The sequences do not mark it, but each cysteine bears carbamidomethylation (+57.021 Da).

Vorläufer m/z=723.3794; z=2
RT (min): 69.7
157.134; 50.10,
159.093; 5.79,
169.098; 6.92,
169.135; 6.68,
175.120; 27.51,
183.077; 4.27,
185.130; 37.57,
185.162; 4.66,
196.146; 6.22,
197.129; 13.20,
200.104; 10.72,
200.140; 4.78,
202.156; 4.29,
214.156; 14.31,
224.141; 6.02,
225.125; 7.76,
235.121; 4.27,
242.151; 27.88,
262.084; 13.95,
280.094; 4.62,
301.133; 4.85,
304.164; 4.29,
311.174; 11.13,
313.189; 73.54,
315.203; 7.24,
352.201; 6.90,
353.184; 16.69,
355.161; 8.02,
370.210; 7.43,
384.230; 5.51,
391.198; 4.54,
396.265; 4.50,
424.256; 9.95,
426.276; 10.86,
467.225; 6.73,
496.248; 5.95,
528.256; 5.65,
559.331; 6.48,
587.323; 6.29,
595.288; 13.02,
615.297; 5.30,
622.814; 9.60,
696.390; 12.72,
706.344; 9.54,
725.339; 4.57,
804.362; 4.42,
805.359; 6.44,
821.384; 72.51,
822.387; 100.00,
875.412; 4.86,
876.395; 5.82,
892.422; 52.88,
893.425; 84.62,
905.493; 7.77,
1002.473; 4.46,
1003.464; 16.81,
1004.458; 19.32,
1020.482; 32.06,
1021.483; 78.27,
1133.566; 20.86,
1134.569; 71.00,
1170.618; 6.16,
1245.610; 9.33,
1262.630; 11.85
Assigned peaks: 175.120 (y1); 304.164 (y2); 467.225 (y3); 595.288 (y4); 821.384 (y6); 892.422 (y7); 1020.482 (y8); 1133.566 (y9); 185.130 (b2); 313.189 (b3); 426.276 (b4); 804.362 (y6-NH3); 1002.473 (y8-H2O); 1003.464 (y8-NH3); 157.134 (a2); 355.161 (int(PEQ)); 370.210 (int(QLQ)); 1004.458 (y8-NH3 M+1)
First choice: ALQLQAPEQYER
P(correct): 0.99
Other contenders: none found
Modifications: none | Chemical formula: C63H100N18O21 | Theoretical neutral mass: 1444.7310 Da | Precursor error: +9.1 ppm | Backbone bonds with an ion: 9 of 11 | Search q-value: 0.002 | Protein: Ecdysteroid 22-phosphate (eck, Q0PCR8) | Location: 164-175 | Termini: one end was not made by the enzyme

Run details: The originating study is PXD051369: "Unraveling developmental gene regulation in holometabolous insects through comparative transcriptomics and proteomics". This sample is of Bombyx mori origin. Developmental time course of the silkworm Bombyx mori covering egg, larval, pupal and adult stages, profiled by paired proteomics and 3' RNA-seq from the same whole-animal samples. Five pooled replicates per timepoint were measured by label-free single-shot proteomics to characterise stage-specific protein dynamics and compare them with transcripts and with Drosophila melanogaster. The sample: material: whole animal; time: egg, freshly laid (white); stage: egg. Peptides were generated by digestion with trypsin. The instrument in this experiment was Orbitrap Exploris 480; ions were fragmented by HCD.